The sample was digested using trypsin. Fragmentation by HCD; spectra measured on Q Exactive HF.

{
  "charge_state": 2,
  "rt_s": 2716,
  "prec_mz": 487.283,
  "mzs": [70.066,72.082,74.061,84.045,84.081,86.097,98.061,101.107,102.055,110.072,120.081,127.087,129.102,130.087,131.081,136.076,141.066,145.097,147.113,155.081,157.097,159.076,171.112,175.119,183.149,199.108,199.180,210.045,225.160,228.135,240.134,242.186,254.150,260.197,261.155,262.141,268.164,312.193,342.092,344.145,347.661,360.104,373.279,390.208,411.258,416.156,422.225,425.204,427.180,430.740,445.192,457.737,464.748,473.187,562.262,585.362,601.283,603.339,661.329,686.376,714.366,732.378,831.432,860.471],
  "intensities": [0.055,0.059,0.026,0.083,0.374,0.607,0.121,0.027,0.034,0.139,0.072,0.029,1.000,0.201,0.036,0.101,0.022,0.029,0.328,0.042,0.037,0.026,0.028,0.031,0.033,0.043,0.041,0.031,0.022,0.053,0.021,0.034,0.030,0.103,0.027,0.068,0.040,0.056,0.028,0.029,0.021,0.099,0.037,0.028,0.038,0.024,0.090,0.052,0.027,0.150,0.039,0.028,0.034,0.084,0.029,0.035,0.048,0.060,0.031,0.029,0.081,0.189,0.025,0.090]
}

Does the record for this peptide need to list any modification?
Negative.

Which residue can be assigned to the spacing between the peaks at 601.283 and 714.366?
Observed difference: 113.083. Matching residue: leucine or isoleucine (L/I). Residue mass: 113.084.

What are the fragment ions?
immonium E-H2O	84.045
immonium K-NH3	84.081
immonium L/I	86.097
immonium K	101.107
immonium E	102.055
y1-H2O	129.102
y1-NH3	130.087
y1	147.113
b2-NH3	225.160
b2	242.186
y2	260.197
int. EDD-H2O	342.092
int. DDL	344.145
int. EDD	360.104
y3	373.279
y7-NH3 2+	422.225
y7 2+	430.740
int. EDDL	473.187
b5	601.283
y5	603.339
a6	686.376
b6	714.366
y6	732.378
y7	860.471

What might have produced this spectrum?
1. IKEDDLIK - 0.98

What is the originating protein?
Myosin regulatory light chain 1 (mlc-1, P19625, Caenorhabditis elegans), residues 113 to 120 (other genes whose proteins hold it: 1).

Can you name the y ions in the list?
y1, y2, y3, y5, y6 and y7.